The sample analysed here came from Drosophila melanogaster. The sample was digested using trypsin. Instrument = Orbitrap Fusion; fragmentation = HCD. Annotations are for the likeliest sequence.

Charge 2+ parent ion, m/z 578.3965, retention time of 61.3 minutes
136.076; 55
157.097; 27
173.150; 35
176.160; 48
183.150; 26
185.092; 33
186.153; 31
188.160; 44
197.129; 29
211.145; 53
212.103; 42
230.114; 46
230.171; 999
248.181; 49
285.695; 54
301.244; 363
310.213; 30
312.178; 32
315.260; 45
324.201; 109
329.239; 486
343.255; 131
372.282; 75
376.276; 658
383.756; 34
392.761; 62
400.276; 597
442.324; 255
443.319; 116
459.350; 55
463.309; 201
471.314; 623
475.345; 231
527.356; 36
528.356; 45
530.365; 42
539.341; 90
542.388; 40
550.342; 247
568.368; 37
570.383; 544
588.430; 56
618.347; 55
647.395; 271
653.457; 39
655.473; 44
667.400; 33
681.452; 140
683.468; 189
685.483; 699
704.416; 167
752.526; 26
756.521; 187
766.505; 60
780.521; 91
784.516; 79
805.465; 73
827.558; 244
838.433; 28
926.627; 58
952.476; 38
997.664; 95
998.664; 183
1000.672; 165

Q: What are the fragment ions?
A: 376.28 y1 +K(+229.16) | 475.35 y2 +V | 588.43 y3 +L | 685.48 y4 +P | 756.52 y5 +A | 827.56 y6 +A | 329.24 b1 +(+229.16)-V | 400.28 b2 +A | 471.31 b3 +A | 568.37 b4 +P | 681.45 b5 +L | 780.52 b6 +V | 301.24 a1 | 372.28 a2 | 443.32 a3 | 653.46 a5 | 752.53 a6 | 183.15 internal-PL-CO | 211.15 internal-PL | 310.21 internal-PLV | 230.17 whole tag

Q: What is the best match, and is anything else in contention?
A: (+229.16)-VAAPLVK(+229.16) - 99%